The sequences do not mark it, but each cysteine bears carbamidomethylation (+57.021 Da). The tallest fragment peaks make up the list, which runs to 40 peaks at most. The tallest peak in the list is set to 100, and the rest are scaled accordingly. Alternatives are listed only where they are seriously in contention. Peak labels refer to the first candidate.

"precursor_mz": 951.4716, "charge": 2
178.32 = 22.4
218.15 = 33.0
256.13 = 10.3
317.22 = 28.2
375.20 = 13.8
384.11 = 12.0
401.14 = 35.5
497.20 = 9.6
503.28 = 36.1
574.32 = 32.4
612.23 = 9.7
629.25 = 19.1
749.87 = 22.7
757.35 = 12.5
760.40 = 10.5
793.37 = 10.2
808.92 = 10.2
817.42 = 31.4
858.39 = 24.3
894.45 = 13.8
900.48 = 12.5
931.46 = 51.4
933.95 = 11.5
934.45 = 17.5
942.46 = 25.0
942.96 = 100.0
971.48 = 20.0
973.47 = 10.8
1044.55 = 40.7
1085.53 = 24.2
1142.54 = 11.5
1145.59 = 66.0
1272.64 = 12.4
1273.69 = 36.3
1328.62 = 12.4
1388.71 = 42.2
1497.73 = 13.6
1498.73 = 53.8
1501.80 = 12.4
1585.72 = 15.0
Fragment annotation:
218.15,y2
317.22,y3
384.11,b4-NH3
401.14,b4
497.20,b5-NH3
503.28,y5
574.32,y6
612.23,b6-NH3
629.25,b6
757.35,b7
760.40,y7
793.37,b15^2+
808.92,y15^2+
817.42,y8
858.39,b8
894.45,y17^2+
931.46,y9
942.46,precursor-H2O^2+
942.96,precursor-NH3^2+
971.48,b9
1044.55,y10
1085.53,b10
1142.54,b11
1145.59,y11
1273.69,y12
1328.62,b12
1388.71,y13
1501.80,y14
1585.72,b15
Putative IDs:
  NGNDLDKTINGWAGEVAK - confident
Mods: none | Mass error: +0.4 ppm | Cleavages seen: 14 of 17 | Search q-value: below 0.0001 | Order taken from the database: G2-N3, G14-E15, A17-K18

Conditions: Conditions of this sample: organism: Homo sapiens; method: Orbitrap Fusion Lumos, trypsin digest, EThcD. Digestion protease: trypsin. Acquired with HCD fragmentation.